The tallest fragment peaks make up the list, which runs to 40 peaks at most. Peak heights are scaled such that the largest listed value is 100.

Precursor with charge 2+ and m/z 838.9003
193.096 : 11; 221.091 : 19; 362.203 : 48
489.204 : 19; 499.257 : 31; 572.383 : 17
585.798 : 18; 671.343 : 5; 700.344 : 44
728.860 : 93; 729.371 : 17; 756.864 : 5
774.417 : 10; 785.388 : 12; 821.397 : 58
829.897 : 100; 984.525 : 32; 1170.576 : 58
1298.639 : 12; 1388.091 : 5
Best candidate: GYGTGAGEAKNTAHNTK (99%)
Chemical formula: C69H109N23O26
Calculated mass: 1675.7914 Da
Precursor mass error: -3.2 ppm
Share of listed intensity explained: 82%
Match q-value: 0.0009
Order not fixed by the main ion series: G1-Y2, G5-A6, G7-E8, A9-K10, T12-A13, N15-K17
Identified fragments: parent-H2O²⁺ (829.897), y15²⁺ (728.860), y11 (1170.576), y3 (362.203), y14²⁺ (700.344), y9 (984.525), y4 (499.257), b6-H2O (489.204), b2 (221.091), y11²⁺ (585.798), y7 (785.388), y13 (1298.639), a2 (193.096), y6 (671.343)

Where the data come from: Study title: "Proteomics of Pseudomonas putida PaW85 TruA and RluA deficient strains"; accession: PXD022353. Sample organism: Pseudomonas putida KT2440. The sample: strain: PaW85 (KT2440 isogenic); material: whole cells; genotype: truA deletion; medium: M9 glucose + casamino acids; time: mid-log phase. The protease used was trypsin. Mass spectrometer: LTQ Orbitrap XL.